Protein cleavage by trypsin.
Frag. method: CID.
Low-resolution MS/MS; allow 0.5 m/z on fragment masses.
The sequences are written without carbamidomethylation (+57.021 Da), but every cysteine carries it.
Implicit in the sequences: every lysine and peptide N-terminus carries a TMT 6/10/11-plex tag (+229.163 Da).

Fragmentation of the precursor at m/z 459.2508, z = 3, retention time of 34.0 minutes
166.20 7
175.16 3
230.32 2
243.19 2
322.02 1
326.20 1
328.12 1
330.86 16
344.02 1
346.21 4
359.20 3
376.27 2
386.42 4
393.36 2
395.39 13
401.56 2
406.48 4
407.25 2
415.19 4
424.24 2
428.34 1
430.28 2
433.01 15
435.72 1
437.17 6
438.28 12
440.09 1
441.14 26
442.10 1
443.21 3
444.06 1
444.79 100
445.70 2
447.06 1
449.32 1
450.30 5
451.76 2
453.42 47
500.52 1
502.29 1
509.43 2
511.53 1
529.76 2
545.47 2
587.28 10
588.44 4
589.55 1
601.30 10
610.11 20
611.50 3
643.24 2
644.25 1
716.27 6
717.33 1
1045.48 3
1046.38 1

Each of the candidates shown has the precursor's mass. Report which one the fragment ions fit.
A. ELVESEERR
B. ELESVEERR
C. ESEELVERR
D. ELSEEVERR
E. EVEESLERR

EVEESLERR (E). Matched b and y fragment ions: 9 for A, 9 for B, 9 for C, 8 for D and 11 for E.

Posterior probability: 99%
Labelled peaks: 453.42 parent-H2O+++ | 330.86 y5++ | 395.39 y6++ | 601.30 b8++ | 587.28 b3+ | 166.20 y2++ | 716.27 b4+ | 588.44 b3+ isotope | 443.21 y3-NH3+ | 175.16 y1+ | 1045.48 b7+ | 359.20 b1+ | 509.43 y8++ | 430.28 a2+ | 717.33 b4+ isotope | 1046.38 b7+ isotope